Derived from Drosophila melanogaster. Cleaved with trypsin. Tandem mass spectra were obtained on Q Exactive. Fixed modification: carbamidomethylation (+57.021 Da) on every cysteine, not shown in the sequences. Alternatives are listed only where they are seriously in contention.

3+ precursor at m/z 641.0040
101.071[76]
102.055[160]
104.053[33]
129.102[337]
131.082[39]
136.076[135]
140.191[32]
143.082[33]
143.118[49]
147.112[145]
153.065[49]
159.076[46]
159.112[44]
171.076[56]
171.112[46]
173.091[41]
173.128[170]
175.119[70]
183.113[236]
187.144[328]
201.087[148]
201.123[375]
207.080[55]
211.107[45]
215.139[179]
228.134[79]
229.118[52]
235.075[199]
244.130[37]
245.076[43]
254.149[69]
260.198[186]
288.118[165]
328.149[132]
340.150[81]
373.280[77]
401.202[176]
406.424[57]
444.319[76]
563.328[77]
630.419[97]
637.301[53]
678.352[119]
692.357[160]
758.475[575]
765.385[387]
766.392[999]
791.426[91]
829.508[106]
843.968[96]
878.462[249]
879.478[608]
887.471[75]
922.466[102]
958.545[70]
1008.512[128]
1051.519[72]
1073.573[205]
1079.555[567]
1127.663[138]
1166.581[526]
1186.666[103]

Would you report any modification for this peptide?
Yes, it is modified: oxidation on M1.

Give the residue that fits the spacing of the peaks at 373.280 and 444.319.
Gap of 71.039 observed, consistent with residue mass 71.037 for alanine (A).

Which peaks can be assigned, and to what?
| m/z | ion |
|---|---|
| 147.112 | y1+ +K |
| 260.198 | y2+ +L |
| 373.280 | y3+ +I |
| 187.144 | y3++ |
| 444.319 | y4+ +A |
| 630.419 | y6+ +SV |
| 758.475 | y8+ +GA |
| 829.508 | y9+ +A |
| 958.545 | y10+ +E |
| 1073.573 | y11+ +D |
| 1186.666 | y12+ +L |
| 843.968 | y17++ |
| 887.471 | y18++ +S |
| 235.075 | b2+ +M(+15.99)S |
| 129.102 | y1-H2O+ |
| 878.462 | y18-H2O++ |
| 171.076 | b2-CH4SO+ |
| 637.301 | b13-H2O++ |
| 207.080 | a2+ |
| 102.055 | imm. E |
| 104.053 | imm. M |

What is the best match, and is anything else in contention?
M(+15.99)SSGLDKLDEAGASVAILK (99%)
Apparently also in the isolation window: ISAELSDFQLR, charge 2, m/z 639.84; its peaks: y1+ 175.119, b2+ 201.123, b4+ 401.202, y4+ 563.328, y5+ 678.352, y6+ 765.385